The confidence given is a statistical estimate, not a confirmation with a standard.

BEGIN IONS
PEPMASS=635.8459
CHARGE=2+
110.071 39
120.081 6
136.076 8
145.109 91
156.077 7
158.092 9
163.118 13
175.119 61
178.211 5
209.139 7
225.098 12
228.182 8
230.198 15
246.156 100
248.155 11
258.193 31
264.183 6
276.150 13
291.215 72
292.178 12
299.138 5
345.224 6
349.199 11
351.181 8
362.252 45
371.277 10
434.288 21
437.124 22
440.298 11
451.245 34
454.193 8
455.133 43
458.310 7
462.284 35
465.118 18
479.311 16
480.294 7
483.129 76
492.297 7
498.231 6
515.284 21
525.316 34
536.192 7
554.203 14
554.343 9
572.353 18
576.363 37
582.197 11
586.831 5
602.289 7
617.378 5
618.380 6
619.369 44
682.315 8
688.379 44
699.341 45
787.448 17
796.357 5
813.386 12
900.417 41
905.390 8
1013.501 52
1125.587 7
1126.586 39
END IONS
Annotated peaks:
mz,ion
175.119,y1
246.156,y2
602.289,y6
699.341,y7
813.386,y8
900.417,y9
1013.501,y10
258.193,b1
371.277,b2
458.310,b3
572.353,b4
158.092,y1-NH3
498.231,y5-NH3
682.315,y7-NH3
796.357,y8-NH3
440.298,b3-H2O
554.343,b4-H2O
230.198,a1
454.193,int. PSGPD
145.109,whole tag
Proposed peptide: [iTRAQ4plex]-ILSNPSGPDAR (prob. 0.99)
Modifications: an iTRAQ 4-plex tag on the N-terminus
Molecular formula: C51[13C]3H91N16[15N]O18
Calculated mass: 1269.6799 Da
Mass error: -2.1 ppm
Share of listed intensity explained: 39%
Cleavages seen: 7 of 10
Species: Mus musculus
Stretches of unproven order: S6-D9

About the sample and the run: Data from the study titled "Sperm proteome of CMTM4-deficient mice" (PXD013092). Sample origin: Mus musculus. Sample conditions: material: sperm; itraq mix: Cmtm4 knockout and wild type. The protein sample was treated with trypsin for digestion. Instrument of acquisition: Q Exactive.